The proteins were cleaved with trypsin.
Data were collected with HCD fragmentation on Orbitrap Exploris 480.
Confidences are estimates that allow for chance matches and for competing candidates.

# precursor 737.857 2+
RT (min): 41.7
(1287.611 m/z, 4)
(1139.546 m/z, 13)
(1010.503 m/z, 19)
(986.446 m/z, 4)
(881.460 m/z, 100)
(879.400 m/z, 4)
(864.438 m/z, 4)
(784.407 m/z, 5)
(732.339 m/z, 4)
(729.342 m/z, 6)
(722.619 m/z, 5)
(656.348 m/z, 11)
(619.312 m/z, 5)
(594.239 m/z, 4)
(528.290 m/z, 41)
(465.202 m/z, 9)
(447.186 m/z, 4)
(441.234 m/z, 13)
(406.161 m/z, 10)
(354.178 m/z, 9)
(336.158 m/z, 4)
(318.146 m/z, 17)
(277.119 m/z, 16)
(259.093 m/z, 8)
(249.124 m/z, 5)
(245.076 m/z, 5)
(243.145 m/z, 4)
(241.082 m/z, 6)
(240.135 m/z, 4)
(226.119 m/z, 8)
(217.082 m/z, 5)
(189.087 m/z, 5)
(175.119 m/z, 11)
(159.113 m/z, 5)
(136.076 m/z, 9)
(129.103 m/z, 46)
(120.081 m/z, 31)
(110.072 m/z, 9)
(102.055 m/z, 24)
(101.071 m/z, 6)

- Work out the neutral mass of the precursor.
  1473.699 Da, the result of (m/z minus 1.00728) times 2.

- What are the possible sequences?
  STFEEPQQPQQR (confidence 99%)

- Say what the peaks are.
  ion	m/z
immonium Q	101.071
immonium E	102.055
immonium F	120.081
y1	175.119
b2	189.087
PQ internal	226.119
EE-H2O internal	241.082
TF internal	249.124
EE internal	259.093
FE internal	277.119
b3-H2O	318.146
b3	336.158
PQQ internal	354.178
FEE internal	406.161
y7²⁺	441.234
b4-H2O	447.186
b4	465.202
y4	528.290
b5	594.239
y5	656.348
precursor-NH3²⁺	729.342
y6	784.407
y7-NH3	864.438
y7	881.460
y8	1010.503
y9	1139.546

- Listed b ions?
  b2, b3, b4 and b5.